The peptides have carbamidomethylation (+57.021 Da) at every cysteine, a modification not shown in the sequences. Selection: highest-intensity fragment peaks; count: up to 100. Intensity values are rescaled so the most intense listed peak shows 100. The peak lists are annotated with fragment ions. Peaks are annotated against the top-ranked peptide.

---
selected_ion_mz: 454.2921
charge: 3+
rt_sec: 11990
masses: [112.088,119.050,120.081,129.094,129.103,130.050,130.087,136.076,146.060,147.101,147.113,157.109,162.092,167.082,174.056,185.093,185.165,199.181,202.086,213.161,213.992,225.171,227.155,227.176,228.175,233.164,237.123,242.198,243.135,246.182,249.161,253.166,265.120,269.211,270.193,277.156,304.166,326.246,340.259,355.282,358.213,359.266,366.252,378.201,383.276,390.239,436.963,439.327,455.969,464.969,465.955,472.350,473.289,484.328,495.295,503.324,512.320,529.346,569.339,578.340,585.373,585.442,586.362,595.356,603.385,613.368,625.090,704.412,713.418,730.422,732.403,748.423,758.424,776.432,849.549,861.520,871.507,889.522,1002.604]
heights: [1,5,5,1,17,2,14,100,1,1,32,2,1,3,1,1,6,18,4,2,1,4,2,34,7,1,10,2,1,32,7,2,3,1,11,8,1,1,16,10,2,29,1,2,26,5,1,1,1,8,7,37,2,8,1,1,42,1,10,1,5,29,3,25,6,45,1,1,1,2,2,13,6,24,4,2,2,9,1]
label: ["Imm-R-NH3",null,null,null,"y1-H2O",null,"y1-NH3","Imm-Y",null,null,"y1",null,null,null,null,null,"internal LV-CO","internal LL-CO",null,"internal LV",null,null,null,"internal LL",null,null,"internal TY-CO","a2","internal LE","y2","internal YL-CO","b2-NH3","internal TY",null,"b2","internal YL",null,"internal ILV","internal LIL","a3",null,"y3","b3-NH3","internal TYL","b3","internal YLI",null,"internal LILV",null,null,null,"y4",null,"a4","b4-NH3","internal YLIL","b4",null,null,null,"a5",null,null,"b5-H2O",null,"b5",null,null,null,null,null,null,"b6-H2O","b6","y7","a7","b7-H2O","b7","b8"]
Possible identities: {"RLLETYLILVK": 0.99}
Modified residues: none; Molecular formula: C65H113N15O16; Theoretical neutral mass: 1359.8490 Da; Intensity explained: 81%; Bond coverage: 9 of 10; Protein match: Small subunit processome component 20 homolog (UTP20, O75691); Position in protein: 321-331; Taxon: Homo sapiens; Neutral mass: 1359.854 Da

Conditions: Sample origin: Homo sapiens. HEK293T cell lysate digested and fractionated offline into 12 fractions; each fraction analysed by LC-MS/MS on a Q Exactive in duplicate (A/B). Recorded for this sample: strain: HEK293T; material: cells; method: Q Exactive, data-dependent MS/MS. The proteins were cleaved with trypsin. Ions fragmented via HCD.